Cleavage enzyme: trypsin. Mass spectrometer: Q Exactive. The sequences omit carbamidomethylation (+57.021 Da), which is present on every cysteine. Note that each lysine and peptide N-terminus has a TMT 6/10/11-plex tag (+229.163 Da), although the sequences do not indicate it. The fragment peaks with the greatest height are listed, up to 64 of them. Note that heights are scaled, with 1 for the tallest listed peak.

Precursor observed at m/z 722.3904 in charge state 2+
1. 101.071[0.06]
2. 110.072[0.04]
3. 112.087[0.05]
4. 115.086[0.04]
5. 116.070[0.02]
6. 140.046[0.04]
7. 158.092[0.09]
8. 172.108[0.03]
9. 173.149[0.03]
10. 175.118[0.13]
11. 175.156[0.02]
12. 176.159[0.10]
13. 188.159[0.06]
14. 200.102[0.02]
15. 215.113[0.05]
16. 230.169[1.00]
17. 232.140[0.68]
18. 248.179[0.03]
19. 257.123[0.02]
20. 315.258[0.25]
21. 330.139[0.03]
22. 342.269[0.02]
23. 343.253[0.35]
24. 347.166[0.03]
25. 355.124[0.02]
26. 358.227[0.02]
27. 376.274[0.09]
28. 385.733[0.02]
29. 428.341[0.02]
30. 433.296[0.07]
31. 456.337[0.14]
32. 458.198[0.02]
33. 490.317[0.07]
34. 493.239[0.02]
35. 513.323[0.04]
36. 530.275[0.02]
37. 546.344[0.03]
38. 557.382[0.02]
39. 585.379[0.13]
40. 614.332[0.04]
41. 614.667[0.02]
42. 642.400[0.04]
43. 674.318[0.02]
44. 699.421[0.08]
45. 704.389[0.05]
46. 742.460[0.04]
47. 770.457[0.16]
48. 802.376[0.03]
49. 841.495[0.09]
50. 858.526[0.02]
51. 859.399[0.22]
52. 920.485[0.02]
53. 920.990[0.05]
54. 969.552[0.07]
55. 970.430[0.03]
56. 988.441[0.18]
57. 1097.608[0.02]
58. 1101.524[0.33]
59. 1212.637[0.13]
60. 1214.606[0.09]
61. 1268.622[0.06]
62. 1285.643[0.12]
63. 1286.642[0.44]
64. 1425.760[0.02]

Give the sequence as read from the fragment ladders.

The precursor at m/z 722.3904 with charge 2+ has a neutral mass of 1442.766 Da.

The y ladder begins at 19.018 (water plus a proton) and is read from the C-terminus:
y1 175.118: +156.100 = R
y2 232.140: +57.022 = G
y3 347.166: +115.026 = D
y(n) 674.318: +327.152 = an unassigned stretch
y(n) 802.376: +128.058 = a gap that fits Q, or A + G (order open)
y(n) 859.399: +57.023 = G
y(n) 988.441: +129.042 = E
y(n) 1101.524: +113.083 = L/I
End of the y ladder to MH+: 342.25 = L/I with the terminal +229.16

Stepping through the b ions from the N-terminus, beginning from a proton (1.007):
b1 343.253: +342.246 = L/I with the terminal +229.16
b2 456.337: +113.084 = L/I
b3 585.379: +129.042 = E
b4 642.400: +57.021 = G
b5 699.421: +57.021 = G
b6 770.457: +71.036 = A
b7 841.495: +71.038 = A
b8 969.552: +128.057 = Q
b9 1097.608: +128.056 = Q
b10 1212.637: +115.029 = D
Subtracting water and the last b ion from MH+: 213.13 = a gap that fits G + R, or N + V (order open)

IIEGGAAQQDGR, calculated mass 1442.768 Da, is the peptide that was matched. These steps cannot tell L from I.

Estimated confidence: 0.99
Annotation:
mz,ion
230.169,whole tag
232.140,y2
343.253,b1
1101.524,y11
315.258,a1
859.399,y9
988.441,y10
770.457,b6
456.337,b2
585.379,b3
175.118,y1
1212.637,b10
841.495,b7
158.092,y1-NH3
699.421,b5
969.552,b8
101.071,Imm-Q
215.113,y2-NH3
112.087,Imm-R-NH3
642.400,b4
742.460,a6
347.166,y3
802.376,y8
172.108,internal AQ-CO
330.139,y3-NH3
970.430,y10-H2O
674.318,y6
1097.608,b9
557.382,a3
200.102,internal AQ
458.198,y4-NH3
428.341,a2
257.123,internal QQ